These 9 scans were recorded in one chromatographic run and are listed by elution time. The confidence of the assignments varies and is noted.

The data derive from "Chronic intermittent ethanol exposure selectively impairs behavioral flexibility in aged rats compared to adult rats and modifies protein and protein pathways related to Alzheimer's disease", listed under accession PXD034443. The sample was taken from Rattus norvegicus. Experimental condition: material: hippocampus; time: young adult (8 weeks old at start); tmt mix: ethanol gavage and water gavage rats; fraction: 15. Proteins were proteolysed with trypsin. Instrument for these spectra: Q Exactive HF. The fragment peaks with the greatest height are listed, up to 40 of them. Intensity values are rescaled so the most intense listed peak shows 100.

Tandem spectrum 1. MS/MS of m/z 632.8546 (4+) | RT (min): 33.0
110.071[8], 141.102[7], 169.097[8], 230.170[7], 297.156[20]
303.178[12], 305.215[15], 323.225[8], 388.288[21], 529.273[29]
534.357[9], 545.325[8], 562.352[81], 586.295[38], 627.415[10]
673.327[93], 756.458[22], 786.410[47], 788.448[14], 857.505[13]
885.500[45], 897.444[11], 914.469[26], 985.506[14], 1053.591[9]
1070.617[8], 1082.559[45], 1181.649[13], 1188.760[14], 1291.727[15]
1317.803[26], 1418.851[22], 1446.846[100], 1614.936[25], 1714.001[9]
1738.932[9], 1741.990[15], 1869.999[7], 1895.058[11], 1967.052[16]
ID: K(tmtpro)EPPK(tmtpro)EEPAQLSGPEAGR (prob. 90%) or (tmtpro)-KEPPK(tmtpro)EEPAQLSGPEAGR (prob. 10%)
Same sequence; the site is what is uncertain.
Share of listed intensity explained: 84%
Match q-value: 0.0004
Labelled peaks for the leading candidate:
303.178: y3
529.273: y5
586.295: y6
673.327: y7
786.410: y8
914.469: y9
985.506: y10
1082.559: y11
1869.999: y15
1967.052: y16
562.352: b2
756.458: b4
1188.760: b5
1317.803: b6
1446.846: b7
1614.936: b9
897.444: y9-NH3
545.325: b2-NH3
534.357: a2
1418.851: a7
141.102: internal PA-CO
169.097: internal PA
297.156: internal PAQ
627.415: internal PPK(tmtpro)
788.448: internal PK(tmtpro)EE
885.500: internal PPK(tmtpro)EE
305.215: whole tag

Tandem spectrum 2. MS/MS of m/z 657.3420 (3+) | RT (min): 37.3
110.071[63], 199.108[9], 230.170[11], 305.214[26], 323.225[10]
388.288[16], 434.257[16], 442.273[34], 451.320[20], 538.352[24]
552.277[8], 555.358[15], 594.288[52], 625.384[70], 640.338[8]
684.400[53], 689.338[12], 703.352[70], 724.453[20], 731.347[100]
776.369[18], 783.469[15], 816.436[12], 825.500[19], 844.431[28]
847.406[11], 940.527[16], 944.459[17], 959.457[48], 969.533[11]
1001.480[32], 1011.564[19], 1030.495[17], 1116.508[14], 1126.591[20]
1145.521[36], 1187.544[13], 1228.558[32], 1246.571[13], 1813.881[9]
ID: (tmtpro)-EC(cam)HLN(deam)ADTVSSK(tmtpro) (prob. 99%)
Share of listed intensity explained: 69%
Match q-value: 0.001
Labelled peaks:
451.320: y1
538.352: y2
625.384: y3
724.453: y4
825.500: y5
940.527: y6
1011.564: y7
1126.591: y8
434.257: b1
594.288: b2
731.347: b3
844.431: b4
959.457: b5
1030.495: b6
1145.521: b7
1246.571: b8
1228.558: b8-H2O
703.352: a3
816.436: a4
110.071: imm. H
305.214: whole tag

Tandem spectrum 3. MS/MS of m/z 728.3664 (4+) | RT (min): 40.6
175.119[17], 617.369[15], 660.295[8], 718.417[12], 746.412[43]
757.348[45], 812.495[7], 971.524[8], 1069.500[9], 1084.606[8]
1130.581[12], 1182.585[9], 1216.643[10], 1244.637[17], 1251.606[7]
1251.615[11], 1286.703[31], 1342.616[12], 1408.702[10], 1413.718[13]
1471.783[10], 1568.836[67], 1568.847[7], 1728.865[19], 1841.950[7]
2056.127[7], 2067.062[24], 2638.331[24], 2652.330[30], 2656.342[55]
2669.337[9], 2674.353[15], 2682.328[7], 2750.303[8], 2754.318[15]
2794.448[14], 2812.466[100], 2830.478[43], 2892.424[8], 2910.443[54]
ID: (tmtpro)-RSS(ph)EPQLC(cam)PGGAPK(tmtpro)PPGESDR (prob. 60%) or (tmtpro)-RS(ph)SEPQLC(cam)PGGAPK(tmtpro)PPGESDR (prob. 35%)
Same sequence; the site is what is uncertain.
Labelled peaks for the leading candidate:
175.119: y1
660.295: y6
757.348: y7
1286.703: y9
1471.783: y12
1568.836: y13
1728.865: y14
1841.950: y15
2067.062: y17
1069.500: b6
1182.585: b7
1342.616: b8
617.369: b3-H3PO4
746.412: b4-H3PO4
971.524: b6-H3PO4
1084.606: b7-H3PO4
1244.637: b8-H3PO4
2056.127: b14-H3PO4
2910.443: precursor
812.495: internal PGGAPK(tmtpro)

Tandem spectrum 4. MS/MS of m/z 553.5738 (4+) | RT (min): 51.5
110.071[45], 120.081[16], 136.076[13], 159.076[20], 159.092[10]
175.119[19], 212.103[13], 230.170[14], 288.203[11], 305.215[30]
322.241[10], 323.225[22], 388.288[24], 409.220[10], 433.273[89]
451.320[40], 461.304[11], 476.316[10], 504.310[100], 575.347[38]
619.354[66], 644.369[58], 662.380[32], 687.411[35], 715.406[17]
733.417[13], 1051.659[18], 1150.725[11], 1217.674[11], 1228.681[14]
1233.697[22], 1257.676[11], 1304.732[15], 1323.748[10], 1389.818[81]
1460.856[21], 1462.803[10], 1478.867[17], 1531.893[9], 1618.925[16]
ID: (tmtpro)-QAASAAST(-h2o)SVK(tmtpro)PIFSR (prob. 35%) or (tmtpro)-QAASAAS(-h2o)TSVK(tmtpro)PIFSR (prob. 25%) or (tmtpro)-QAASAASTS(-h2o)VK(tmtpro)PIFSR (prob. 25%)
Same sequence; the site is what is uncertain.
Labelled peaks for the leading candidate:
175.119: y1
409.220: y3
619.354: y5
1051.659: y6
1150.725: y7
1478.867: y11
433.273: b1
504.310: b2
575.347: b3
662.380: b4
733.417: b5
1389.818: y10-H2O
1460.856: y11-H2O
1531.893: y12-H2O
1618.925: y13-H2O
644.369: b4-H2O
715.406: b5-H2O
476.316: a2
159.076: internal AS
120.081: imm. F
305.215: whole tag

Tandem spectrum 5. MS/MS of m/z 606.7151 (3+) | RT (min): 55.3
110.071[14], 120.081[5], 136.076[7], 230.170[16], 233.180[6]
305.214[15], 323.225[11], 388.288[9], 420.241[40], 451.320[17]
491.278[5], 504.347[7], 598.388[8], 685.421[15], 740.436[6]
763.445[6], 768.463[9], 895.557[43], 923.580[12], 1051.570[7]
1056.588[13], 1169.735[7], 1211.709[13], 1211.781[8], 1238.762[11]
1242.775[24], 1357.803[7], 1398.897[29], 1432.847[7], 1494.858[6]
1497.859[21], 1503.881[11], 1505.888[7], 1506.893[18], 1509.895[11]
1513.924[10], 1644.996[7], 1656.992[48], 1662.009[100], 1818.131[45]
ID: (tmtpro)-N(deam)AK(tmtpro)PLSFK(tmtpro) (prob. 99%)
Share of listed intensity explained: 35%
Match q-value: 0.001
Labelled peaks:
451.320: y1
598.388: y2
685.421: y3
895.557: y5
1398.897: y7
420.241: b1
491.278: b2
923.580: b3
1818.131: precursor
120.081: imm. F
305.214: whole tag

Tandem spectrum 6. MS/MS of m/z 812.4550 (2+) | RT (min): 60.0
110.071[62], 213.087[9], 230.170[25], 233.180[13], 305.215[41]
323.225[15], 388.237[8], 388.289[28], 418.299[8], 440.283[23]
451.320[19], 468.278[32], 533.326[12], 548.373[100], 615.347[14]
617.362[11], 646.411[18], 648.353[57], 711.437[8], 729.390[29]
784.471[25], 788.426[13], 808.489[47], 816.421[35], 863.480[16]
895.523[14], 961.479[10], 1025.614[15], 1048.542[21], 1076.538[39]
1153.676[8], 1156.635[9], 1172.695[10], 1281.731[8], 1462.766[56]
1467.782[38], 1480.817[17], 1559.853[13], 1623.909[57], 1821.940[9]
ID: (tmtpro)-YFNSPYPK(tmtpro) (prob. 99%)
Share of listed intensity explained: 50%
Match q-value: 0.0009
Labelled peaks:
451.320: y1
548.373: y2
711.437: y3
808.489: y4
895.523: y5
1156.635: y7
468.278: b1
615.347: b2
729.390: b3
816.421: b4
1076.538: b6
440.283: a1
788.426: a4
1048.542: a6
1623.909: precursor
305.215: whole tag

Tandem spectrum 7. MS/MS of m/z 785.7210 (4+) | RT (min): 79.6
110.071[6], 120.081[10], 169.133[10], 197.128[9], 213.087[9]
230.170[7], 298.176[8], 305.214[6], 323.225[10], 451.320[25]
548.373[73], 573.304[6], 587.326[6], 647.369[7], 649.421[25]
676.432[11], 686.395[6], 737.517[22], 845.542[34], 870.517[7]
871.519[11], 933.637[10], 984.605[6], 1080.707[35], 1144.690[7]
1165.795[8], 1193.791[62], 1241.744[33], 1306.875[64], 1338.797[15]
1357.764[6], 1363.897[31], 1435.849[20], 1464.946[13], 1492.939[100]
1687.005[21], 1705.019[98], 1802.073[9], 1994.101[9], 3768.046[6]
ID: (tmtpro)-K(tmtpro)PVFILGEPDPPPPTTPVTPK(tmtpro) (prob. 99%)
Share of listed intensity explained: 88%
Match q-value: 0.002
Labelled peaks:
451.320: y1
548.373: y2
649.421: y3
845.542: y5
1144.690: y8
1241.744: y9
1338.797: y10
1435.849: y11
737.517: b1
933.637: b3
1080.707: b4
1193.791: b5
1306.875: b6
1363.897: b7
1492.939: b8
1705.019: b10
1802.073: b11
1687.005: b10-H2O
1165.795: a5
1464.946: a8
169.133: internal PV-CO
197.128: internal PV
213.087: internal PD
298.176: internal TPV
120.081: imm. F
305.214: whole tag

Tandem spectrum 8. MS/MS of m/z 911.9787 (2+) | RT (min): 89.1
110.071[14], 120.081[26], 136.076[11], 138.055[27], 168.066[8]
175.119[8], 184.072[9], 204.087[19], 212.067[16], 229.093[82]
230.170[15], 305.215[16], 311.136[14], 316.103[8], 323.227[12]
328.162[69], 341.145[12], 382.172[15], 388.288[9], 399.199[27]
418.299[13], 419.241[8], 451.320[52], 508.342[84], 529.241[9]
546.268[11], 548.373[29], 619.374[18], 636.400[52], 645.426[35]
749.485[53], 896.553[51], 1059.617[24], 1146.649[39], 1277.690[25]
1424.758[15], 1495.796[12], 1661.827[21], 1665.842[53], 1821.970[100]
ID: NNVAFMSYFLQGK(tmtpro) (prob. 99%)
Share of listed intensity explained: 64%
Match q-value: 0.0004
Labelled peaks:
451.320: y1
508.342: y2
636.400: y3
749.485: y4
896.553: y5
1059.617: y6
1146.649: y7
1277.690: y8
1424.758: y9
1495.796: y10
229.093: b2
328.162: b3
399.199: b4
546.268: b5
619.374: y3-NH3
212.067: b2-NH3
311.136: b3-NH3
382.172: b4-NH3
529.241: b5-NH3
120.081: imm. F
136.076: imm. Y
305.215: whole tag

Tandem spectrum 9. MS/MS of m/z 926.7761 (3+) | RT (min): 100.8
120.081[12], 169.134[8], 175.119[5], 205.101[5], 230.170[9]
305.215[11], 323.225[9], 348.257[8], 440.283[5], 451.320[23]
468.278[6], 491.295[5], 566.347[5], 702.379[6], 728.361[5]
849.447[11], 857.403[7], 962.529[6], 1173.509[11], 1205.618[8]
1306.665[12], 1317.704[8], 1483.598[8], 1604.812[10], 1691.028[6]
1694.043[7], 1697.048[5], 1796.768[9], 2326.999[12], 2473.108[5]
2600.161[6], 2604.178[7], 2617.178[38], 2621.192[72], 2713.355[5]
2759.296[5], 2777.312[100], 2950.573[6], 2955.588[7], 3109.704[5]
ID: (tmtpro)-YMEEMADTADAIEMATLDK(tmtpro), carrying a sodium ion in place of a proton (+21.982 Da) at an undetermined site (prob. 40%)
Labelled peaks:
451.320: y1
566.347: y2
1604.812: y12
468.278: b1
728.361: b3
857.403: b4
1483.598: b10
1796.768: b13
440.283: a1
305.215: whole tag